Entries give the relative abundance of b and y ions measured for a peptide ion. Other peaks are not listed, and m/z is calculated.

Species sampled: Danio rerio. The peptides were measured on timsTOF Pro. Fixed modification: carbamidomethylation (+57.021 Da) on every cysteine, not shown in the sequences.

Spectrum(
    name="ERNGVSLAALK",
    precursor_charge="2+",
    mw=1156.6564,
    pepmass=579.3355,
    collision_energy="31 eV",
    mz=[260.197, 286.151, 331.234, 400.194, 402.271, 457.215, 515.355, 556.284, 602.387, 643.316, 701.456, 756.400, 758.477, 827.437, 872.520, 898.474, 1011.558],
    intensity=[34, 3, 32, 8, 7, 12, 5, 17, 20, 24, 6, 30, 5, 56, 9, 100, 13],
    ion=["y2", "b2", "y3", "b3", "y4", "b4", "y5", "b5", "y6", "b6", "y7", "b7", "y8", "b8", "y9", "b9", "b10"]
)

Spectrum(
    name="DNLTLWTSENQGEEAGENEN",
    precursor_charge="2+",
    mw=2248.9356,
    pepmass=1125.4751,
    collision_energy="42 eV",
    mz=[230.077, 262.103, 343.161, 376.146, 444.209, 505.189, 557.293, 562.210, 633.247, 743.372, 762.290, 844.420, 891.333, 948.354, 1174.537, 1190.456, 1406.530, 1507.578, 1617.703],
    intensity=[49, 100, 91, 75, 34, 47, 81, 87, 68, 49, 57, 91, 40, 85, 38, 98, 34, 45, 42],
    ion=["b2", "y2", "b3", "y3", "b4", "y4", "b5", "y5", "y6", "b6", "y7", "b7", "y8", "y9", "b10", "y11", "y13", "y14", "b14"]
)

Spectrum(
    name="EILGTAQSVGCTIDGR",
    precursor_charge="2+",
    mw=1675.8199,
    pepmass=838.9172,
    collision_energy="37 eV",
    mz=[232.140, 243.134, 347.167, 356.218, 413.239, 460.251, 514.287, 561.299, 585.324, 713.383, 721.330, 778.351, 800.415, 877.420, 899.483, 956.505, 964.452, 1092.510, 1163.547, 1264.595, 1321.616],
    intensity=[4, 17, 41, 34, 8, 43, 19, 34, 22, 29, 20, 100, 35, 31, 18, 15, 50, 49, 19, 10, 29],
    ion=["y2", "b2", "y3", "b3", "b4", "y4", "b5", "y5", "b6", "b7", "y6", "y7", "b8", "y8", "b9", "b10", "y9", "y10", "y11", "y12", "y13"]
)

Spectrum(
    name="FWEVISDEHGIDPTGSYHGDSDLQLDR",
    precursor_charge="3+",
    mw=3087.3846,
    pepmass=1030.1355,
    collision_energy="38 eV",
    mz=[334.155, 463.198, 531.289, 562.266, 578.273, 644.373, 675.350, 731.831, 762.382, 830.882, 846.432, 888.395, 973.448, 1018.480, 1041.977, 1121.987, 1155.539, 1200.532, 1207.528, 1264.070, 1378.126, 1405.634],
    intensity=[72, 93, 30, 69, 70, 46, 31, 100, 73, 69, 36, 57, 75, 54, 57, 67, 58, 52, 70, 48, 13, 58],
    ion=["b2", "b3", "y4", "b4", "y10++", "y5", "b5", "y13++", "b6", "y15++", "y7", "y16++", "y18++", "y9", "y19++", "b20++", "y10", "b10", "y22++", "y23++", "y25++", "y12"]
)

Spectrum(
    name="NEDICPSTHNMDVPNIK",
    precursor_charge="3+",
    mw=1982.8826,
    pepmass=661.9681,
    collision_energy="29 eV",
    mz=[244.093, 359.120, 374.240, 471.293, 472.204, 534.269, 570.361, 584.738, 584.793, 628.309, 632.234, 676.835, 685.388, 756.850, 757.306, 813.392, 816.428, 870.906, 919.396, 930.471, 935.427, 1067.530],
    intensity=[47, 49, 23, 6, 36, 51, 33, 35, 45, 28, 26, 68, 36, 100, 12, 36, 23, 38, 25, 34, 16, 12],
    ion=["b2", "b3", "y3", "y4", "b4", "y9++", "y5", "b10++", "y10++", "y11++", "b5", "y12++", "y6", "y13++", "b13++", "y14++", "y7", "y15++", "b16++", "y8", "y16++", "y9"]
)

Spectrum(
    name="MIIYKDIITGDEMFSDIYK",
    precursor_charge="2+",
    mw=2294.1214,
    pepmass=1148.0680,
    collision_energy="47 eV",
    mz=[245.132, 310.176, 358.216, 423.260, 521.279, 538.287, 625.319, 649.374, 764.401, 772.388, 877.485, 903.428, 990.569, 1032.471, 1091.617, 1147.498, 1148.638, 1204.519, 1305.567, 1418.651],
    intensity=[44, 56, 100, 37, 26, 9, 47, 19, 10, 37, 41, 26, 32, 8, 9, 8, 13, 21, 56, 27],
    ion=["b2", "y2", "b3", "y3", "b4", "y4", "y5", "b5", "b6", "y6", "b7", "y7", "b8", "y8", "b9", "y9", "b10", "y10", "y11", "y12"]
)

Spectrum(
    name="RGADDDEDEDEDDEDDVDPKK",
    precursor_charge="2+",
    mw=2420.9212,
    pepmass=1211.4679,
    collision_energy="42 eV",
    mz=[372.261, 515.221, 759.290, 874.317, 1118.387],
    intensity=[100, 25, 20, 52, 20],
    ion=["y3", "b5", "b7", "b8", "b10"]
)

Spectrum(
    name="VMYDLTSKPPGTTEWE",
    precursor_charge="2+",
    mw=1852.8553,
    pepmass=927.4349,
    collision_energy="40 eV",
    mz=[231.116, 334.140, 509.206, 564.230, 622.291, 819.352, 916.405, 1132.571],
    intensity=[35, 58, 17, 42, 51, 100, 29, 17],
    ion=["b2", "y2", "b4", "y4", "b5", "y7", "y8", "b10"]
)

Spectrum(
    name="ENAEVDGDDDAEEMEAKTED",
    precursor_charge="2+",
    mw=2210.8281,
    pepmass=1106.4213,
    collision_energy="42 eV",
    mz=[244.093, 315.130, 364.135, 444.173, 492.230, 543.241, 563.267, 658.268, 692.310, 823.350, 830.316, 945.343, 952.393, 1060.370, 1081.435, 1152.473, 1382.526, 1389.492, 1520.533, 1669.602],
    intensity=[65, 43, 57, 60, 53, 53, 44, 100, 64, 46, 62, 43, 17, 19, 26, 15, 14, 19, 12, 19],
    ion=["b2", "b3", "y3", "b4", "y4", "b5", "y5", "b6", "y6", "y7", "b8", "b9", "y8", "b10", "y9", "y10", "y12", "b13", "b14", "y15"]
)

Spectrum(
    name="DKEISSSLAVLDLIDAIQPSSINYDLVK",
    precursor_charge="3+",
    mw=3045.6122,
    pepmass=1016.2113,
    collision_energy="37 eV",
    mz=[373.172, 474.292, 486.256, 568.303, 632.333, 637.356, 686.372, 724.393, 742.914, 747.352, 751.398, 800.427, 835.946, 864.483, 892.488, 931.473, 952.504, 956.517, 1005.044, 1030.542, 1135.599, 1205.639, 1263.658, 1401.226],
    intensity=[40, 37, 9, 40, 50, 33, 55, 69, 46, 19, 41, 35, 45, 33, 59, 43, 29, 100, 23, 9, 30, 43, 10, 29],
    ion=["b3", "y4", "b4", "y10++", "y11++", "y5", "b13++", "y13++", "b14++", "b7", "y6", "b15++", "b16++", "y7", "b17++", "b9", "y17++", "b18++", "b19++", "b10", "y10", "b23++", "y11", "b26++"]
)